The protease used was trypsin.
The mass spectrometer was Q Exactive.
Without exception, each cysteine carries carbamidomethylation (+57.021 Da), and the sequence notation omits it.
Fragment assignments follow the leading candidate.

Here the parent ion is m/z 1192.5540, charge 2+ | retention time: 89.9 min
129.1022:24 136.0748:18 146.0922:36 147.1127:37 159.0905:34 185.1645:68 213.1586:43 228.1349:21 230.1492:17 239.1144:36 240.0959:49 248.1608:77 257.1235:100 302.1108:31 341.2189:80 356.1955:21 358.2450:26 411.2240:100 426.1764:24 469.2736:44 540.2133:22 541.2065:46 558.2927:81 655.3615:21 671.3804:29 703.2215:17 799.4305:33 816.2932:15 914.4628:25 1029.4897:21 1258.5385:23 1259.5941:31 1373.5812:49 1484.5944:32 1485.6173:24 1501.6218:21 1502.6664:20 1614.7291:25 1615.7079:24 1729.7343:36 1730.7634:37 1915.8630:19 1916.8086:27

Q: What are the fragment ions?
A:
147.11 y1
248.16 y2
411.22 y3
558.29 y4
671.38 y5
799.43 y6
914.46 y7
1029.49 y8
1258.54 y10
1373.58 y11
1501.62 y12
1614.73 y13
1729.73 y14
1915.86 y15
213.16 b2
341.22 b3
469.27 b4
655.36 b5
129.10 y1-H2O
230.15 y2-H2O
1484.59 y12-NH3
185.16 a2
228.13 int. VQ
257.12 int. QQ
356.20 int. VQQ
136.07 imm(Y)
159.09 imm(W)

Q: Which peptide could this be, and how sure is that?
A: LVQQWDLQDNDDDQLFYTK (near certain)

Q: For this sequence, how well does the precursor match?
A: Error -1.4 ppm vs. calculated m/z 1192.5557.